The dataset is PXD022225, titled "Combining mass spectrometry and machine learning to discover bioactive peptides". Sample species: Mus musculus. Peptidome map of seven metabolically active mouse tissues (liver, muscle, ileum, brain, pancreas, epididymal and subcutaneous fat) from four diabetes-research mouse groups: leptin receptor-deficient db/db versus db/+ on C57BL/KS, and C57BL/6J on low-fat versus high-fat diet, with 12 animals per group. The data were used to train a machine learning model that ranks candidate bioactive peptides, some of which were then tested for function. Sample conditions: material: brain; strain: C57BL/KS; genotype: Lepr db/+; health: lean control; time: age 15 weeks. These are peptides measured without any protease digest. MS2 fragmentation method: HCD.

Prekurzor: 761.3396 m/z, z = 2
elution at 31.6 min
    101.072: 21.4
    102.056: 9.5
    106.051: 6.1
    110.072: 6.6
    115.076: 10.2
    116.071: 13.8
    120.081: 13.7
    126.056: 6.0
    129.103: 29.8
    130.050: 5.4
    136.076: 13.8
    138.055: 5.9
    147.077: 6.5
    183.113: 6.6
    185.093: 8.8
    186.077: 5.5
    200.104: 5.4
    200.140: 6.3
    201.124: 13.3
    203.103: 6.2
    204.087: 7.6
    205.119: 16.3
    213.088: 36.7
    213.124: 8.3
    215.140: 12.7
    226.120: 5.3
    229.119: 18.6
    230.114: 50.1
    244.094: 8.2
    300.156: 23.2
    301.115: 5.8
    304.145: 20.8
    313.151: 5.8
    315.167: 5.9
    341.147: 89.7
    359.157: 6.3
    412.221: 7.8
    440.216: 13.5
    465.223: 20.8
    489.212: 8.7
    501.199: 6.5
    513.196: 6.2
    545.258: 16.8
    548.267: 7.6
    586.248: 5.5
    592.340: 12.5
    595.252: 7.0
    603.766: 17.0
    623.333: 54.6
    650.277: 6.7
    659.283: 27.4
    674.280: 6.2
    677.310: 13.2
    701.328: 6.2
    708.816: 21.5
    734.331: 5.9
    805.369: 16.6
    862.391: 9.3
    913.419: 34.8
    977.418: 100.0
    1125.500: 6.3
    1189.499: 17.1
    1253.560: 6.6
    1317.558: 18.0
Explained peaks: 106.051 y1 +S; 205.119 y2 +V; 545.258 y5 +PDQ; 304.145 b2 +RM[Oxidation]; 548.267 b4 +PF; 677.310 b5 +E; 734.331 b6 +G; 805.369 b7 +A; 862.391 b8 +G; 977.418 b9 +D; 489.212 b9++; 1189.499 b11 +PD; 595.252 b11++; 1317.558 b12 +Q; 659.283 b12++; 708.816 b13++ +V; 315.167 y3-H2O; 913.419 b9-CH4SO; 1125.500 b11-CH4SO; 586.248 b11-H2O++; 1253.560 b12-CH4SO; 650.277 b12-H2O++; 244.094 internal-AGD; 301.115 internal-GAGD; 341.147 internal-PDQ; 440.216 internal-PDQV; 101.072 immonium Q; 102.056 immonium E; 120.081 immonium F
Top candidate: RM[Oxidation]PFEGAGDPDQVS (0.99)
Molecular formula: C63H96N18O24S; Share of listed intensity explained: 54%; Bonds covered: 10 of 13; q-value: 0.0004; Residues the ladder does not order: R1-M2, P3-F4, P10-D11